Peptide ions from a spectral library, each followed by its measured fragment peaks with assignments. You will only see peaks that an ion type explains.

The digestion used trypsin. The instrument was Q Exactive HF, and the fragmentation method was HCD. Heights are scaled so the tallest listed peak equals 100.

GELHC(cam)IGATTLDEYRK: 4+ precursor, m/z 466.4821
[102.055, 37] [immonium E]
[110.071, 41] [immonium H]
[129.102, 59] [y1-H2O]
[130.086, 25] [y1-NH3]
[136.076, 100] [immonium Y]
[147.112, 37] [y1]
[159.076, 64] [a2]
[187.071, 24] [b2]
[233.642, 10] [y3²⁺]
[289.158, 9] [y4-H2O²⁺]
[412.219, 11] [y6²⁺]
[462.741, 8] [y7²⁺]
[513.268, 9] [y8²⁺]
[577.296, 13] [b11²⁺]
[595.317, 33] [y4]
[597.238, 8] [b5]
[710.347, 84] [y5]
[823.438, 38] [y6]
Certainty: confident, 99%

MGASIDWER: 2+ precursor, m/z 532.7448
[102.055, 9] [immonium E]
[104.053, 87] [immonium M]
[158.092, 25] [y1-NH3]
[159.092, 35] [immonium W]
[161.075, 9] [a2]
[175.119, 91] [y1]
[189.069, 64] [b2]
[216.099, 6] [internal GAS]
[260.106, 21] [b3]
[304.164, 6] [y2]
[329.127, 8] [b4-H2O]
[490.241, 47] [y3]
[605.263, 47] [y4]
[718.351, 30] [y5]
[805.385, 44] [y6]
[876.415, 22] [y7]
[933.445, 100] [y8]
Certainty: confident, 99%